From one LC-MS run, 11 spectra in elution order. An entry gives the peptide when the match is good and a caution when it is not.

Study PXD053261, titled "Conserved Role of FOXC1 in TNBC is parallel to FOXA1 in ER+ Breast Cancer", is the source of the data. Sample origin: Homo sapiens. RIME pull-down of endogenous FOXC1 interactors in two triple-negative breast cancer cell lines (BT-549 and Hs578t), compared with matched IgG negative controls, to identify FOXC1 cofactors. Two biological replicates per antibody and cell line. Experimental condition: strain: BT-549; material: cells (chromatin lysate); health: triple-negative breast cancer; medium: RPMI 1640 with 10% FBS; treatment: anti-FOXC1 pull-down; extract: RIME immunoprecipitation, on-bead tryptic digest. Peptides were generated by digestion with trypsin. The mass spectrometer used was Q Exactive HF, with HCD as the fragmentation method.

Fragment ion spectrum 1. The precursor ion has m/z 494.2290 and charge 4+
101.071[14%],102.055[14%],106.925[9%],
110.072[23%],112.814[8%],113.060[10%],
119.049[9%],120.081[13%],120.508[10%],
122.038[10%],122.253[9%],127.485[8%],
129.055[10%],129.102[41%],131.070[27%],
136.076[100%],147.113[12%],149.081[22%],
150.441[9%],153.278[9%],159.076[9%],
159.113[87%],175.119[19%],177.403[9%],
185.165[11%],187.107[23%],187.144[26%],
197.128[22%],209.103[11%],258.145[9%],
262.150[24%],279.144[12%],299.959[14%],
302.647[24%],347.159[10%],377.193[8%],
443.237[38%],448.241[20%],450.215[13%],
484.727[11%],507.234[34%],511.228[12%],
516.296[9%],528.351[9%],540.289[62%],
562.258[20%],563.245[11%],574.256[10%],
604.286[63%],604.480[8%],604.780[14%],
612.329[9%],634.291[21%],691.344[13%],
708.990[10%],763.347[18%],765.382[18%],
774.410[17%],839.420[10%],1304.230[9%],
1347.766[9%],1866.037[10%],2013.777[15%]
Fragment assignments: 136.076 = imm(Y); 159.113 = a2; 604.286 = y6; 540.289 = y6-CH4SO; 443.237 = y5-CH4SO; 507.234 = y5; 302.647 = y6++; 110.072 = imm(H); 187.107 = b2; 634.291 = internal-PAHAEQ; 175.119 = y1; 102.055 = imm(E); 101.071 = imm(Q); 450.215 = y4; 574.256 = b5; 377.193 = internal-PAHA
Peptide call: SVYSHPAHAEQYPGGM[+15.9949]AR (strong)
Error: +1.0 ppm; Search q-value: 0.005; Precursor neutral mass: 1972.887 Da

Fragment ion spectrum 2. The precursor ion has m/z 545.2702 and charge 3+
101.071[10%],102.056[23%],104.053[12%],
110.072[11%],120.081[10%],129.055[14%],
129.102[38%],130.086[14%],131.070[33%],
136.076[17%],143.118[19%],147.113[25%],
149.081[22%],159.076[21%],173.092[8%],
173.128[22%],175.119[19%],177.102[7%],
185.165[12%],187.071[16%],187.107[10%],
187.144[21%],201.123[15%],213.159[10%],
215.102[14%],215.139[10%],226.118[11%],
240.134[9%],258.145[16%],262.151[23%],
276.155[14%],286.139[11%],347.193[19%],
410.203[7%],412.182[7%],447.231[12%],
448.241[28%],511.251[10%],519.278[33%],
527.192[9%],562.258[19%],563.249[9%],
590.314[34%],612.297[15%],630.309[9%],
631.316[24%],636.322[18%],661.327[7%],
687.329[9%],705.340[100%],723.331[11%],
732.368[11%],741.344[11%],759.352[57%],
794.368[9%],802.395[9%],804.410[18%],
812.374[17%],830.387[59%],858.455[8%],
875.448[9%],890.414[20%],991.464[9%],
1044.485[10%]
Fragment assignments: 705.340 = y7; 129.102 = y1-H2O; 147.113 = y1; 631.316 = y14++; 102.056 = imm(E); 130.086 = y1-NH3; 687.329 = b8; 173.092 = b2; 412.182 = b5-H2O
Peptide call: TAEAGGVTGKGQ[+0.9840]DGIGSK (weak); else MAAEEVLQTVDHYK (very weak)
Precursor neutral mass: 1632.789 Da

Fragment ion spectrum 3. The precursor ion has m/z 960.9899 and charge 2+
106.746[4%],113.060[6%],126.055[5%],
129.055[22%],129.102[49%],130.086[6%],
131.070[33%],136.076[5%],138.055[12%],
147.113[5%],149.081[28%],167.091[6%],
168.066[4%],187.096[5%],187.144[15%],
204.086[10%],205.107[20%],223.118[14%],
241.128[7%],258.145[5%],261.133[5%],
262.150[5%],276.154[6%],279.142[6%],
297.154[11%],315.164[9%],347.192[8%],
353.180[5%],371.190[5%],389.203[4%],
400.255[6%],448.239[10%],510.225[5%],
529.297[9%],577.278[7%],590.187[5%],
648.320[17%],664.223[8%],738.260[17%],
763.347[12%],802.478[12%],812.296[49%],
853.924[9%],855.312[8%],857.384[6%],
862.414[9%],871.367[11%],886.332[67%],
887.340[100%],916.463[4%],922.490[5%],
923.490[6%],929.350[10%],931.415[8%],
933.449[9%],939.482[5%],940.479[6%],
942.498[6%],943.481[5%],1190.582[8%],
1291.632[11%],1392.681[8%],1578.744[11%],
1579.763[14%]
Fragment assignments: 129.102 = y1-H2O; 648.320 = y6; 187.144 = a2; 763.347 = y7; 1291.632 = y12; 297.154 = internal-KGE-H2O; 1578.744 = y15; 448.239 = y4; 529.297 = b5; 853.924 = y16++; 933.449 = y9; 315.164 = internal-KGE; 862.414 = y8; 1392.681 = y13; 1190.582 = y11; 347.192 = y3; 577.278 = y5; 276.154 = y2; 400.255 = b4; 130.086 = y1-NH3; 258.145 = y2-H2O; 147.113 = y1
Peptide call: TLKGETTTK[+27.9949]AVDAETAEK (moderate); else TLKGETTT[+27.9949]KAVDAETAEK (very weak)
Precursor neutral mass: 1919.965 Da

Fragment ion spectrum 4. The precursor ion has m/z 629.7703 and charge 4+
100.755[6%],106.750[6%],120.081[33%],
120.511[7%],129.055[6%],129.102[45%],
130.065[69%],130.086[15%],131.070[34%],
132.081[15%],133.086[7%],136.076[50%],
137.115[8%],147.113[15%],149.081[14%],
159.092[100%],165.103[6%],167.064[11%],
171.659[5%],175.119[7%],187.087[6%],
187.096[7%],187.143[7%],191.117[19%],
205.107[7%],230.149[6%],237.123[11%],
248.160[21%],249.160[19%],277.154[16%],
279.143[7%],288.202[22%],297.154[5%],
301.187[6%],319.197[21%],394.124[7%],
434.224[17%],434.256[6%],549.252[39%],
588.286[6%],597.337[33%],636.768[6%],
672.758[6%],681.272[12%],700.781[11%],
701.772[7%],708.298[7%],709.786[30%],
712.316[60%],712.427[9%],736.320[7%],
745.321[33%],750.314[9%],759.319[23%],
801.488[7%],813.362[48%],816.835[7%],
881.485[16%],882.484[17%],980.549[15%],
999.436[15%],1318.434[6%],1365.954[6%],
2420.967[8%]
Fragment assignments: 159.092 = imm(W); 712.316 = y6; 136.076 = imm(Y); 813.362 = y7; 129.102 = y1-H2O; 549.252 = y5; 120.081 = imm(F); 709.786 = b13++; 759.319 = b14++; 319.197 = y3; 248.160 = y2; 191.117 = a2; 434.224 = y4; 147.113 = y1; 999.436 = y8; 130.086 = y1-NH3; 681.272 = b12++; 700.781 = b13-H2O++; 750.314 = b14-H2O++; 394.124 = internal-YDD; 672.758 = b12-NH3++; 165.103 = b3-H2O++; 230.149 = y2-H2O; 301.187 = y3-H2O
Peptide call: AFKQYANDNGVDGVWTYDDATK + a calcium ion in place of two protons (+37.947 Da) (site open) (weak)
Precursor neutral mass: 2515.052 Da

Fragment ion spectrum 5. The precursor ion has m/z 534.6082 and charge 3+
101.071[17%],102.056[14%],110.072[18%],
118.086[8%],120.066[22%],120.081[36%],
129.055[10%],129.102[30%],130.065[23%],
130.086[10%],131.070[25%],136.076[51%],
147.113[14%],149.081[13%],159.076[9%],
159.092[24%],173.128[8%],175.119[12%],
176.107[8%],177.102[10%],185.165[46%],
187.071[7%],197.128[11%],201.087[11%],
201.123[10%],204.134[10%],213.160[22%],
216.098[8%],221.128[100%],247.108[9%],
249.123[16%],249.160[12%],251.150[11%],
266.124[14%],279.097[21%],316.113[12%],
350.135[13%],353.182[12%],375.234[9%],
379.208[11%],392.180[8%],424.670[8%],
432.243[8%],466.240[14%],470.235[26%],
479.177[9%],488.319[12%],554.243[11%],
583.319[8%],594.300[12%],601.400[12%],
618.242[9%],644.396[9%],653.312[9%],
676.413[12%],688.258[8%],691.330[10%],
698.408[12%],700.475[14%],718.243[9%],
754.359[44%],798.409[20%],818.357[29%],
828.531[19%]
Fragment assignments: 136.076 = imm(Y); 185.165 = a2; 470.235 = y4; 213.160 = b2; 798.409 = y7; 110.072 = imm(H); 101.071 = imm(Q); 102.056 = imm(E); 691.330 = b6; 118.086 = y1; 583.319 = y5
Peptide call: VLYDAEISQIHQSV (strong)
Error: -4.3 ppm; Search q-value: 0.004; Precursor neutral mass: 1600.803 Da

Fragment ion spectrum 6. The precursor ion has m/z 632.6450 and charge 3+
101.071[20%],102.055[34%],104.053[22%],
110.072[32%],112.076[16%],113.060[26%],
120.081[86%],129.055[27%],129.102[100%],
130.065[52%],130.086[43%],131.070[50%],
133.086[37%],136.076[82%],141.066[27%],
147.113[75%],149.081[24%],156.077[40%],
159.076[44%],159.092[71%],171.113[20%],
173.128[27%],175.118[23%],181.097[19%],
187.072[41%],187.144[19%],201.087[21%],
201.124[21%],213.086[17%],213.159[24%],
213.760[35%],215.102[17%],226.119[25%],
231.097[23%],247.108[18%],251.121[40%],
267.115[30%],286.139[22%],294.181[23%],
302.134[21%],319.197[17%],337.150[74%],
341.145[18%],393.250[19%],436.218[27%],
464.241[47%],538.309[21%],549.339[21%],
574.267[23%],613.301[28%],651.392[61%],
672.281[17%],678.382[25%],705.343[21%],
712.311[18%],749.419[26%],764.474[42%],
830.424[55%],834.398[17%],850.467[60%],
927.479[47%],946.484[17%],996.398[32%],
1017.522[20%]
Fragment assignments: 129.102 = y1-H2O; 120.081 = imm(F); 147.113 = y1; 850.467 = y7; 159.076 = a2; 130.086 = y1-NH3; 187.072 = b2; 102.055 = imm(E); 749.419 = y6; 678.382 = y5; 294.181 = y2; 286.139 = internal-AVD; 302.134 = internal-TEA; 549.339 = y4; 393.250 = y3; 672.281 = b7-H2O
Peptide call: GETTTEAVDAATAEK[+27.9949]VFK (weak)
Precursor neutral mass: 1894.913 Da

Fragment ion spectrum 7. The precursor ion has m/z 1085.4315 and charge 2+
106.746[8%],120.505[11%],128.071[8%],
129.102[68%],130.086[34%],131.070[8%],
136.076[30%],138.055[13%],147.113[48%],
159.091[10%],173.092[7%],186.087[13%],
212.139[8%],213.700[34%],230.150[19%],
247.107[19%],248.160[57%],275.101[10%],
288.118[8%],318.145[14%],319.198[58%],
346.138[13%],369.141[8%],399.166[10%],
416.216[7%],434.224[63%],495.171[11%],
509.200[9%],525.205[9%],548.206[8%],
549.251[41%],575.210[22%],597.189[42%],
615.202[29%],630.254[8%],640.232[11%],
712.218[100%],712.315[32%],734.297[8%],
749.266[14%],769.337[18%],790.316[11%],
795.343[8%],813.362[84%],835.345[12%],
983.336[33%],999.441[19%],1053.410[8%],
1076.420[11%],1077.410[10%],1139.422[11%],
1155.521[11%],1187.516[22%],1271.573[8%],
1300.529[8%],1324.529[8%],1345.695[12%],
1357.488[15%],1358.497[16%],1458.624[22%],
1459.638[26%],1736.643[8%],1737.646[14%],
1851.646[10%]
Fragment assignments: 813.362 = y7; 129.102 = y1-H2O; 434.224 = y4; 319.198 = y3; 248.160 = y2; 147.113 = y1; 549.251 = y5; 130.086 = y1-NH3; 712.315 = y6; 136.076 = imm(Y); 230.150 = y2-H2O; 999.441 = y8; 1737.646 = b15 M+1; 186.087 = internal-AN; 346.138 = b3-NH3; 495.171 = internal-TYDD; 1155.521 = y10; 1076.420 = prec-H2O++; 275.101 = b2-NH3; 159.091 = imm(W); 1736.643 = b15; 795.343 = y7-H2O; 288.118 = internal-DAT; 173.092 = internal-AT; 416.216 = y4-H2O
Peptide call: QYANDNGVDGVWTYDDATK and a calcium ion in place of two protons (+37.947 Da), position not fixed by the fragments (strong)
Precursor neutral mass: 2168.848 Da

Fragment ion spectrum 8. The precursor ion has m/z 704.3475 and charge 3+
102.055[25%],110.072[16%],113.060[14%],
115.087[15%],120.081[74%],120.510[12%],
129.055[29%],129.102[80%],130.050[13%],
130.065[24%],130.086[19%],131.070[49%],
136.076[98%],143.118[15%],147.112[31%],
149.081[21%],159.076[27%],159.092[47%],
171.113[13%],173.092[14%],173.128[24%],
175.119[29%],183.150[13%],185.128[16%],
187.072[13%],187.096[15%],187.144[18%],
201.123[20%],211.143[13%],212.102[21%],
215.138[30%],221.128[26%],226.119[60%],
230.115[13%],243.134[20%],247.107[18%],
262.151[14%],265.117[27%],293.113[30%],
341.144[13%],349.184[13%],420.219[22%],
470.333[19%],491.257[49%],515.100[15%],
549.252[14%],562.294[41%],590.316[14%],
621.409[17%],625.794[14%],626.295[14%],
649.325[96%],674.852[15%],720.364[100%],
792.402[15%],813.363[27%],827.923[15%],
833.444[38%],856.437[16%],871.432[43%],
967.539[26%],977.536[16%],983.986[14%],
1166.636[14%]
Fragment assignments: 720.364 = y8; 649.325 = y7; 491.257 = y5; 871.432 = y19++; 562.294 = y6; 833.444 = y9; 175.119 = y1; 420.219 = y4; 212.102 = internal-SAA-H2O; 792.402 = y17++; 827.923 = y18++; 262.151 = y2; 983.986 = y21++; 230.115 = internal-SAA; 349.184 = y3
Peptide call: GSPQSAAAELSSGLLASAAASSR and a sodium ion in place of a proton (+21.982 Da), position not fixed by the fragments (strong)
Precursor neutral mass: 2110.021 Da

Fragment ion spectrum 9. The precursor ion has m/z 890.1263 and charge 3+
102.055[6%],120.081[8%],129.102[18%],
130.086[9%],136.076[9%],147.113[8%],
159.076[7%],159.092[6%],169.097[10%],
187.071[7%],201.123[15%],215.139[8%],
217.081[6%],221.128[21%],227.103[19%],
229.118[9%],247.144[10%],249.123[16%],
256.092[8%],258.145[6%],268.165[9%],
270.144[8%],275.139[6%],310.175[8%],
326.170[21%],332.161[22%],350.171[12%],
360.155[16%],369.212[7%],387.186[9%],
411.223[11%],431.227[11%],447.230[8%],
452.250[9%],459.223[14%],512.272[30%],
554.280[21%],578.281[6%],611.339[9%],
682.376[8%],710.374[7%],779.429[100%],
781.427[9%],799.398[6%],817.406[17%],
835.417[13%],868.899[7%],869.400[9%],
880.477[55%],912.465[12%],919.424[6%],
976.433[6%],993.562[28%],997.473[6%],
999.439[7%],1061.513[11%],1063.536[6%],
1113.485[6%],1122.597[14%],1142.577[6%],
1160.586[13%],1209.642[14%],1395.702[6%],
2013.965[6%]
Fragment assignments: 779.429 = y7; 880.477 = y8; 512.272 = y4; 993.562 = y9; 332.161 = b3-H2O; 221.128 = a2; 326.170 = internal-PEV; 554.280 = internal-PEVID; 227.103 = internal-PE; 129.102 = y1-H2O; 817.406 = b7-H2O; 249.123 = b2; 201.123 = internal-TV; 1122.597 = y10; 1209.642 = y11; 1160.586 = b10; 835.417 = b7; 350.171 = b3; 431.227 = b4-H2O; 411.223 = y3; 1061.513 = b9; 169.097 = internal-PA; 136.076 = imm(Y); 611.339 = y5; 268.165 = internal-PAV; 229.118 = internal-EV; 387.186 = internal-TEK[+27.9949]; 130.086 = y1-NH3; 215.139 = internal-LT; 310.175 = y2; 147.113 = y1; 120.081 = imm(F); 682.376 = y6; 270.144 = internal-TPA; 369.212 = internal-TPAV; 187.071 = internal-DA; 159.076 = internal-AS; 1142.577 = b10-H2O; 217.081 = internal-SE; 1395.702 = y13; 102.055 = imm(E)
Peptide call: TFTVTEK[+27.9949]PEVIDASELTPAVTTYK (strong)
Error: +1.5 ppm; Precursor neutral mass: 2667.357 Da

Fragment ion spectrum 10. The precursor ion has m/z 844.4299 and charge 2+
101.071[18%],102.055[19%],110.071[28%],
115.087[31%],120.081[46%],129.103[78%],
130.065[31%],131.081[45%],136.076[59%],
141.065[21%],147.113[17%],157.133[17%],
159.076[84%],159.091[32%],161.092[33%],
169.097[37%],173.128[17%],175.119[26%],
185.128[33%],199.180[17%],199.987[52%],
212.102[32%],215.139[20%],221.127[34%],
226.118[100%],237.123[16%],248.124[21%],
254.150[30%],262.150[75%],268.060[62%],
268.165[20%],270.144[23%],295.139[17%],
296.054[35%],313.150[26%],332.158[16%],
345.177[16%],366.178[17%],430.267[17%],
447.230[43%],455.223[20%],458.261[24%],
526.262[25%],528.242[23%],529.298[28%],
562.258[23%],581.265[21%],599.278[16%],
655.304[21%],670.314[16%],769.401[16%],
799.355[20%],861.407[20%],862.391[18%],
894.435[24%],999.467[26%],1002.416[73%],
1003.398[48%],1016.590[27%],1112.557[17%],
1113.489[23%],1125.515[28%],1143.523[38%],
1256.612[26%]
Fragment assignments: 1143.523 = b13; 161.092 = y2; 1125.515 = b13-H2O; 999.467 = b11; 1256.612 = b14; 894.435 = b10-H2O; 528.242 = b6; 248.124 = y3; 581.265 = b7-H2O; 799.355 = b9; 102.055 = imm(E); 101.071 = imm(Q); 670.314 = b8; 599.278 = b7
Peptide call: GSPQSAAAELSSGLLASAA (strong)
Error: +1.7 ppm; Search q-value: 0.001; Precursor neutral mass: 1686.845 Da

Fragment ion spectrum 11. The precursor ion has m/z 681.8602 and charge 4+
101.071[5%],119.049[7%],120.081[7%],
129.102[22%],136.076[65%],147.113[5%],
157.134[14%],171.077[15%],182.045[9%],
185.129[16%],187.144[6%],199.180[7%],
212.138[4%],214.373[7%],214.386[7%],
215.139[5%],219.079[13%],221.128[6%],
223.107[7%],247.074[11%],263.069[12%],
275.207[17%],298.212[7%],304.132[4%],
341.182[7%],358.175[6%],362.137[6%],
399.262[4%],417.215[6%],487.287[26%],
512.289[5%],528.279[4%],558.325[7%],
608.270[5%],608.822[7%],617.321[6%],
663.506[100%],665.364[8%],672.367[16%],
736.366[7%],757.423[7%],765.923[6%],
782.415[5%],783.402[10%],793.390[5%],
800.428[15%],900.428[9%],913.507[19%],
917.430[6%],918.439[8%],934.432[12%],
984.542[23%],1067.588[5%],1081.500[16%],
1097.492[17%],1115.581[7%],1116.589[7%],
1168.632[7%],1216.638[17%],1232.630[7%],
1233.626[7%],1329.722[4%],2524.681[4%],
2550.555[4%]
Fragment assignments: 136.076 = imm(Y); 487.287 = y4; 984.542 = y9; 129.102 = y1-H2O; 913.507 = y8; 275.207 = y2; 1097.492 = b9; 1216.638 = y11; 672.367 = y6; 185.129 = internal-IA; 800.428 = y7; 157.134 = internal-IA-CO; 934.432 = b8; 263.069 = b2; 783.402 = y7-NH3; 665.364 = y12++; 1116.589 = y10 M+1; 757.423 = y14++; 341.182 = internal-PDK; 1115.581 = y10; 558.325 = y5; 608.822 = y11++; 298.212 = internal-IAL; 362.137 = b3; 358.175 = internal-PPY; 417.215 = internal-ITMA; 187.144 = internal-IT-CO; 147.113 = y1; 608.270 = internal-PPYSY; 101.071 = imm(Q); 782.415 = y7-H2O; 215.139 = internal-IT; 304.132 = internal-TMA; 1329.722 = y12; 399.262 = internal-ALIT
Peptide call: DM[+15.9949]VKPPYSYIALITMAIQNAPDKK selected as M+1 (very strong)
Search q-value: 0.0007; Precursor neutral mass: 2723.412 Da (M+1 peak)